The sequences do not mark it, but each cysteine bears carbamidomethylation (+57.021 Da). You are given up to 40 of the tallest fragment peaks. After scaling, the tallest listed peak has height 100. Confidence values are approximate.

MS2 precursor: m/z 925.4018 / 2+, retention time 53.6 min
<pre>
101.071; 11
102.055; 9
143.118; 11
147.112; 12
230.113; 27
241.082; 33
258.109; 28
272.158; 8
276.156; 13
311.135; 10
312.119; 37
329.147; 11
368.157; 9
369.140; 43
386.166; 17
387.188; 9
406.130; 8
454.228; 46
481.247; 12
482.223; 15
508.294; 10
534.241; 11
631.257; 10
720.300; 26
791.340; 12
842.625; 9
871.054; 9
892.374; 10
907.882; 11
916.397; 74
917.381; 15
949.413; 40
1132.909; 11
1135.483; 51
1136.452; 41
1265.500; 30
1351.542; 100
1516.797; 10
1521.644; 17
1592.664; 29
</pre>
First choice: QEAGISEGQ(deam)GTAGEEEEK (very high, 99%)
Monoisotopic mass: 1848.7861 Da; Precursor error: +1.6 ppm; Matched intensity: 74%; Bond coverage: 12 of 17; Species: Homo sapiens; Order taken from the database: Q1-E2, S6-E7, G8-Q9, G13-E14
Matched peaks:
147.112	y(1) +K
276.156	y(2) +E
534.241	y(4) +EE
720.300	y(6) +GE
791.340	y(7) +A
892.374	y(8) +T
949.413	y(9) +G
1135.483	y(11) +GQ(deam)
1351.542	y(13) +SE
1521.644	y(15) +GI
1592.664	y(16) +A
258.109	b(2) +QE
329.147	b(3) +A
386.166	b(4) +G
387.188	y(3)-H2O
241.082	b(2)-NH3
311.135	b(3)-H2O
312.119	b(3)-NH3
368.157	b(4)-H2O
369.140	b(4)-NH3
481.247	b(5)-H2O
482.223	b(5)-NH3
101.071	a(1)
230.113	a(2)
916.397	precursor-H2O²⁺
102.055	E immonium

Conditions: Sample species: Homo sapiens. Sample details: material: formalin-fixed paraffin-embedded tumor tissue; clinical group: diffuse large B-cell lymphoma; mixed: patient tumor and super-SILAC cell line standard; extract: tryptic peptides, strong anion exchange fractionation. Digestion: trypsin. Frag. method: HCD.